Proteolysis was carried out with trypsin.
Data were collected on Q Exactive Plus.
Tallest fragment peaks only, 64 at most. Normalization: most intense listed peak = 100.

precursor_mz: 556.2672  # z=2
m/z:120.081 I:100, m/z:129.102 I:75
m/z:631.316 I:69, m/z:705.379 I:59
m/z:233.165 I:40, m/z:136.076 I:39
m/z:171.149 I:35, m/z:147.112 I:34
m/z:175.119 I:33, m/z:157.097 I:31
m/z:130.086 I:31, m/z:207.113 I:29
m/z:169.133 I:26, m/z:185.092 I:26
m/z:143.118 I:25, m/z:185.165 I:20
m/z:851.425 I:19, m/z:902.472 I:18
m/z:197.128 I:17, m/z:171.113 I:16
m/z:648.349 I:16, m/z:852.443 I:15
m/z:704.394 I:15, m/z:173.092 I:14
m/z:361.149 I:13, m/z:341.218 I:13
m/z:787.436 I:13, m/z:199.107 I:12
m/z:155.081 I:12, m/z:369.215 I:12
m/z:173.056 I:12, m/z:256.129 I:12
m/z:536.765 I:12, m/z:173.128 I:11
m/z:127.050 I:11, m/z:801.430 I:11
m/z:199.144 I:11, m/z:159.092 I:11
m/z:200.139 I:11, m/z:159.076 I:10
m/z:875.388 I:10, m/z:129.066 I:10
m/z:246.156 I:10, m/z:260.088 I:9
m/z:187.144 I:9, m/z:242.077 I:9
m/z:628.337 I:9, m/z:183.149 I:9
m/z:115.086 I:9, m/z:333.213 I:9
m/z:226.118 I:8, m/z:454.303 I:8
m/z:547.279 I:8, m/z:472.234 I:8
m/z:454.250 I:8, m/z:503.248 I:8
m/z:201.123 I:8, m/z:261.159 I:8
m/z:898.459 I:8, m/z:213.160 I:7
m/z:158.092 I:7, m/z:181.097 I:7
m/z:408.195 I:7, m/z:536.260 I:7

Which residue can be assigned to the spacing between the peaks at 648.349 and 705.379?
For a gap of 57.030, the match is glycine (G), with residue mass 57.021.

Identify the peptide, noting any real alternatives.
1. GDSFGSVESVK	99%

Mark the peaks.
120.081 Imm-F, 129.102 y1-H2O+, 130.086 y1-NH3+, 147.112 y1+, 173.056 b2+, 242.077 b3-H2O+, 260.088 b3+, 333.213 y3+, 648.349 y6+, 705.379 y7+, 852.443 y8+

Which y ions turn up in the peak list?
y1, y3, y6, y7 and y8.